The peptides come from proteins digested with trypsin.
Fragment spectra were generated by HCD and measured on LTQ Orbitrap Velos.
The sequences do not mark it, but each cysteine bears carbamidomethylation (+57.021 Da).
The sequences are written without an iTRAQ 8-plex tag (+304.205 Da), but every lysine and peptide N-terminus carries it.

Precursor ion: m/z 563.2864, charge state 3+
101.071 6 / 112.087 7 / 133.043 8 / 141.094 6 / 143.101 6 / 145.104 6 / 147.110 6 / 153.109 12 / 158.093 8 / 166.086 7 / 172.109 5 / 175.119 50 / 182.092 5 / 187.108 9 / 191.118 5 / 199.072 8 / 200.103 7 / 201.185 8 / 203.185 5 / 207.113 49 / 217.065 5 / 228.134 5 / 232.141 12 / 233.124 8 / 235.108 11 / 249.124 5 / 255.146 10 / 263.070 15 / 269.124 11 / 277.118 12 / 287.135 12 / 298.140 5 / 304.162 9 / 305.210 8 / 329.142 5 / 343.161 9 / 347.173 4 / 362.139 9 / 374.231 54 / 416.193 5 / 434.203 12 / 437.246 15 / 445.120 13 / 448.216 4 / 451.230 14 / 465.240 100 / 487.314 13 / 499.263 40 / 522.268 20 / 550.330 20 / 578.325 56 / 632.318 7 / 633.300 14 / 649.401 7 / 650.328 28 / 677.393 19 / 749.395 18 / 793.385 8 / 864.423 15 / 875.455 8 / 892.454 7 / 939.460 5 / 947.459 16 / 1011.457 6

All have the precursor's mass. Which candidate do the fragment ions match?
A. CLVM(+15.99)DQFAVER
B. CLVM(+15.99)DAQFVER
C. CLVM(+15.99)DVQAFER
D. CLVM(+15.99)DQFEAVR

The answer is C.

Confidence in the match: very strong
Assigned peaks: imm(Q) (101.07), imm(R-NH3) (112.09), imm(C(cam)) (133.04), y1-NH3 (158.09), internal QA-CO (172.11), y1 (175.12), internal QA (200.10), internal VQ (228.13), internal FE-CO (249.12), internal M(+15.99)D (263.07), internal FE (277.12), y2-NH3 (287.14), y2 (304.16), intact tag (305.21), internal DVQ (343.16), internal QAF (347.17), internal VM(+15.99)D (362.14), y3-NH3 (434.20), a1 (437.25), y3 (451.23), b1 (465.24), y4 (522.27), a2 (550.33), b2 (578.33), y5-H2O (632.32), y5-NH3 (633.30), a3 (649.40), y5 (650.33), b3 (677.39), y6 (749.40), y7 (864.42), b5-CH4SO (875.46), b5 (939.46), y8-CH4SO (947.46), y8 (1011.46)